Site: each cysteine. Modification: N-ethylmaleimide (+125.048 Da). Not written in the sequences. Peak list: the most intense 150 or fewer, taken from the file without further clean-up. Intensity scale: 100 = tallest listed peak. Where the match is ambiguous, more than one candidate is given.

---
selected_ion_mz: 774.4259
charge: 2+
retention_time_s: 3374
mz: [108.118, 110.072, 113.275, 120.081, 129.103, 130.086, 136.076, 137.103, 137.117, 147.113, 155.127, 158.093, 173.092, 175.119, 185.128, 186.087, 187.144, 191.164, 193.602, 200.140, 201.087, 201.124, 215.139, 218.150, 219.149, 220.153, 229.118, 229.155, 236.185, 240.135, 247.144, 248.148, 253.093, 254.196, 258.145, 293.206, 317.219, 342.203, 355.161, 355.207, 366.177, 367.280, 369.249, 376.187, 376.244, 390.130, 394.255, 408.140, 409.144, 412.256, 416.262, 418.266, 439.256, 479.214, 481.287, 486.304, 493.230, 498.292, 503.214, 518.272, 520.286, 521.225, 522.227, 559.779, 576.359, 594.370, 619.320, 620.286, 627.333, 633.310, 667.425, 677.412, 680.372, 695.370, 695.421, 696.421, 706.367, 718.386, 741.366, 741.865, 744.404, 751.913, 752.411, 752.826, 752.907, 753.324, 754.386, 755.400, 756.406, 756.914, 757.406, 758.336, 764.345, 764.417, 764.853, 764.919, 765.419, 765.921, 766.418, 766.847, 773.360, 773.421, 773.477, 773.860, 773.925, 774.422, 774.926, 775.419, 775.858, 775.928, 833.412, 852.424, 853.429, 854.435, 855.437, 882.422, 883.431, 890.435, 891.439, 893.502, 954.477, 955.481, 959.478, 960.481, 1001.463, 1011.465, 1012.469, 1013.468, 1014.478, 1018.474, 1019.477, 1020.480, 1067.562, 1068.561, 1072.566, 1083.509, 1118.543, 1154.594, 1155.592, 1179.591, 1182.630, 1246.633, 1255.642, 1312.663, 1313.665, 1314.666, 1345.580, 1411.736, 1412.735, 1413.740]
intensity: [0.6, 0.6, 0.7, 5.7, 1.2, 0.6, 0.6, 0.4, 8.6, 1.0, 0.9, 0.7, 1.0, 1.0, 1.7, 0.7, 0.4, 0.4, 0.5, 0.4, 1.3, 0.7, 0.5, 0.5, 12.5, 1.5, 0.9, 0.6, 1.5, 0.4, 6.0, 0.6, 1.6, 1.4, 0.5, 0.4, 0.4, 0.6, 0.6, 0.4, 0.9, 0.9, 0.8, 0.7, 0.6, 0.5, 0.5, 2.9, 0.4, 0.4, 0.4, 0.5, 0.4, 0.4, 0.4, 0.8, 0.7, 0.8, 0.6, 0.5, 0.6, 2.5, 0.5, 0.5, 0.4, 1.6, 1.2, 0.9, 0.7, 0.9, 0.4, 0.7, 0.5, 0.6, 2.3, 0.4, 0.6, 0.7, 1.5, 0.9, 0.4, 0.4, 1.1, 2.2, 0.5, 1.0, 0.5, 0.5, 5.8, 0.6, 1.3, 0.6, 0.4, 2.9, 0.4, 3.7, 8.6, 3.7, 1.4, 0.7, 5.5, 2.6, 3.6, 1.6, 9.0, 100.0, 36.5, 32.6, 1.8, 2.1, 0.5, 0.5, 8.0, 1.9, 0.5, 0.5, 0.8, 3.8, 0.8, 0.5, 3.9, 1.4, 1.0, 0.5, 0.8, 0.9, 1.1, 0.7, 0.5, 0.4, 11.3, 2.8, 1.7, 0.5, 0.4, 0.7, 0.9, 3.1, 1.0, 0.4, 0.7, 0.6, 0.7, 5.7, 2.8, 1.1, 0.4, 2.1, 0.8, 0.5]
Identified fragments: y1+ (185.128), b2+ (236.185), int(VGT-H2O) (240.135), int(VGT) (258.145), b3+ (293.206), y3+ (369.249), b4-H2O+ (376.244), b4+ (394.255), b5+ (481.287), y4+ (498.292), b6-H2O+ (576.359), b6+ (594.370), y11-H2O++ (619.320), y5+ (627.333), a7+ (667.425), b7-H2O+ (677.412), b7+ (695.421), b7+ isotope (696.421), y13++ (706.367), parent-H2O++ (765.419), parent-H2O++ isotope (765.921), parent-H2O++ 2nd isotope (766.418), parent++ (774.422), parent++ isotope (774.926), y7+ (853.429), y7+ isotope (854.435), y7+ 2nd isotope (855.437), y8+ (954.477), y8+ isotope (955.481), y9+ (1067.562), y9+ isotope (1068.561), y10+ (1154.594), y10+ isotope (1155.592), b11+ (1179.591), y11+ (1255.642), y12+ (1312.663), y12+ isotope (1313.665), y12+ 2nd isotope (1314.666), y13+ (1411.736), y13+ isotope (1412.735), y13+ 2nd isotope (1413.740)
Matches:
1. K(+8)VGTSLTPEEEALR(+10) (secure)
PTMs: a heavy SILAC label on K1 and a heavy SILAC label on R14
Chemical formula: C53[13C]12H112N12[15N]6O24
Theoretical neutral mass: 1546.8322 Da
Bond coverage: 11 of 13
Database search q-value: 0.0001
Neutral mass: 1546.837 Da

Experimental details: Organism: Drosophila melanogaster. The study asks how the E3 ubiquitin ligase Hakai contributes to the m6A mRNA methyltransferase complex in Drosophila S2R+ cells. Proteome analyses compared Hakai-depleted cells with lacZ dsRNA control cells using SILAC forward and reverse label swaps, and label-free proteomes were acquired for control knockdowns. Sample conditions: strain: S2R+; material: cells; silac mix: Hakai knockdown (heavy) vs lacZ control knockdown (light), forward. The proteins were cleaved with trypsin. Fragmentation was carried out by HCD, with Q Exactive Plus as the instrument.